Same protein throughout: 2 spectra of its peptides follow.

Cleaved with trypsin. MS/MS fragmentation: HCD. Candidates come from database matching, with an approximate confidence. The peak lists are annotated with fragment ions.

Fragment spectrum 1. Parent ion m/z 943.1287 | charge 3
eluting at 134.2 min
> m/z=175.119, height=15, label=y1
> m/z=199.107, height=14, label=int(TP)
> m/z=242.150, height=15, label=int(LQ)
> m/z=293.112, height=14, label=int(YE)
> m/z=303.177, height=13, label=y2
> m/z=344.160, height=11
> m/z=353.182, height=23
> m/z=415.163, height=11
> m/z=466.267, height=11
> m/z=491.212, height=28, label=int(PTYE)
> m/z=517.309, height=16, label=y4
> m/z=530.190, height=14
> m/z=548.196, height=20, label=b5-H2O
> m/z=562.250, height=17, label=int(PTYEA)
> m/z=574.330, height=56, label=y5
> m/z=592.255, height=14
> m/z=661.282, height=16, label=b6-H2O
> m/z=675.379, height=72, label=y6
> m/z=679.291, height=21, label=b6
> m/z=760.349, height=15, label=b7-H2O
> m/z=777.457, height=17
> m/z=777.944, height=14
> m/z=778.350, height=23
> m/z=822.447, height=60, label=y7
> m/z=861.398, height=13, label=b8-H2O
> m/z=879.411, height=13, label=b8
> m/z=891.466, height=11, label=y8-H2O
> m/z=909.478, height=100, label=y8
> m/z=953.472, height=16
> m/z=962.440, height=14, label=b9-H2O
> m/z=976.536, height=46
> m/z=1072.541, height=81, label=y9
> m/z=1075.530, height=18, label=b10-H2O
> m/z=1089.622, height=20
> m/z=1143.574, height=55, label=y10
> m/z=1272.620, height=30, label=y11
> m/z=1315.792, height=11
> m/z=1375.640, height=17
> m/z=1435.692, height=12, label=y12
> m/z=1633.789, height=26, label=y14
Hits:
  EGYTDLVTTITPTYEAYSFTGTLQR	0.99

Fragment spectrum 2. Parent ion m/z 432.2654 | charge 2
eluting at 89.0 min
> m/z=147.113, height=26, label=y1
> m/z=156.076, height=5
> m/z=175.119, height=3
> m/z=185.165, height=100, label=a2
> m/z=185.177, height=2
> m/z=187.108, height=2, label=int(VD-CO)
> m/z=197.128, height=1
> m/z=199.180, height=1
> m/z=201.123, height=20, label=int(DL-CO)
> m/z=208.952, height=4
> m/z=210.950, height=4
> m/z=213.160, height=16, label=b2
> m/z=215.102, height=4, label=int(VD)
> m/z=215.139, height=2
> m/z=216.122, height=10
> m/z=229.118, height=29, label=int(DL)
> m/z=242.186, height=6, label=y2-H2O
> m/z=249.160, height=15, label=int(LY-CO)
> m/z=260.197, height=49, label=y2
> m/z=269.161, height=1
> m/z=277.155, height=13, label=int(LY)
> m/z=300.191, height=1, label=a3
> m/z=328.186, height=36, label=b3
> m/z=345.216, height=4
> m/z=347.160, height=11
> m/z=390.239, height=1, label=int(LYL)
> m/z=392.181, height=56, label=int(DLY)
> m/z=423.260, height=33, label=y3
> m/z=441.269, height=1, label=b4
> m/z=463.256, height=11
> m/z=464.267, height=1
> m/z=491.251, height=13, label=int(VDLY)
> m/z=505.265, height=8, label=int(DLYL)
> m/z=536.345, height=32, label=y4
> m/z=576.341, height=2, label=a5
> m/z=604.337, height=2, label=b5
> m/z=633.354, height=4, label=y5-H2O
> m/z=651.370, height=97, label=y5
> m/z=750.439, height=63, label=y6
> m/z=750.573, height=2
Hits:
  IVDLYLK	0.99

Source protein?
Protein kinase domain-containing protein (B9G79_03640, A0A1Z3N5I6, Bdellovibrio bacteriovorus).

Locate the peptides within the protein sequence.
EGYTDLVTTITPTYEAYSFTGTLQR (553-577), IVDLYLK (647-653).

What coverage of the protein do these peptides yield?
Coverage: 32 of 653 residues, 5%.